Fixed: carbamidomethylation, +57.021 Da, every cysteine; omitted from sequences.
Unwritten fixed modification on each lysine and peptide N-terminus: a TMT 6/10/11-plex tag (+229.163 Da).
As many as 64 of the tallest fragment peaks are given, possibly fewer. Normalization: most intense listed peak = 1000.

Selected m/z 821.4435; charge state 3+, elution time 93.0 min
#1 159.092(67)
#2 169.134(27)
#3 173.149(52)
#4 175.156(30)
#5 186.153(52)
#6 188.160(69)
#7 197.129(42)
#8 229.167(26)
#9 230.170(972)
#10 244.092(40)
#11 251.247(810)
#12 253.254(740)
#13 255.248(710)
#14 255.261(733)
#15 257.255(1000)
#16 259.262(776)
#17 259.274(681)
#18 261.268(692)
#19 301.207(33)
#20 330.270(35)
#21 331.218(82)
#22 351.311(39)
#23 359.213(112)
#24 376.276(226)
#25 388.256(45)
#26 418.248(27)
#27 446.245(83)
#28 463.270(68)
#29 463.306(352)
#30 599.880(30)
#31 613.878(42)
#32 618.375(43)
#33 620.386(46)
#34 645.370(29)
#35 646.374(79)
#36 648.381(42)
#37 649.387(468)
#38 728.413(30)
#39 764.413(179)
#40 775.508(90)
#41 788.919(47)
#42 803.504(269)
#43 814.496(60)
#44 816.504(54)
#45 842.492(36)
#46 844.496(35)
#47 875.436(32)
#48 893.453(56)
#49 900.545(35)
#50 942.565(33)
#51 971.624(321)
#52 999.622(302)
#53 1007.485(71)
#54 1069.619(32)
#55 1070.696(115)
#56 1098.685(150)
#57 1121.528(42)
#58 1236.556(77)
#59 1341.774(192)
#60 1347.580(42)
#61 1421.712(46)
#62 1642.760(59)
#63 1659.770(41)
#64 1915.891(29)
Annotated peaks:
376.276  y1
463.306  y2
649.387  y3
764.413  y4
893.453  y5
1007.485  y6
1121.528  y7
1236.556  y8
359.213  b1
446.245  b2
803.504  b3
900.545  b4
999.622  b5
1098.685  b6
613.878  b7^2
1341.774  b8
728.413  b9^2
875.436  y5-H2O
331.218  a1
418.248  a2
775.508  a3
971.624  a5
1070.696  a6
159.092  imm. W
230.170  whole tag
Top candidate: ESKPVVQDNNEDWSK
Estimated confidence: almost certain, 99%
Calculated monoisotopic mass: 2461.3058 Da
Mass error: +1.2 ppm
Share of listed intensity explained: 37%
Protein: EF-hand domain-containing protein (MGAL_10B079680, A0A8B6CJY1)
Taxon: Mytilus galloprovincialis
Residues whose order the peaks leave open: none

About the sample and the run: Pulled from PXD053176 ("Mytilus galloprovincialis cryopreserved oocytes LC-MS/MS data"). This one is from Mytilus galloprovincialis. The digesting enzyme was trypsin. The experiment used LTQ Orbitrap Elite as its mass spectrometer.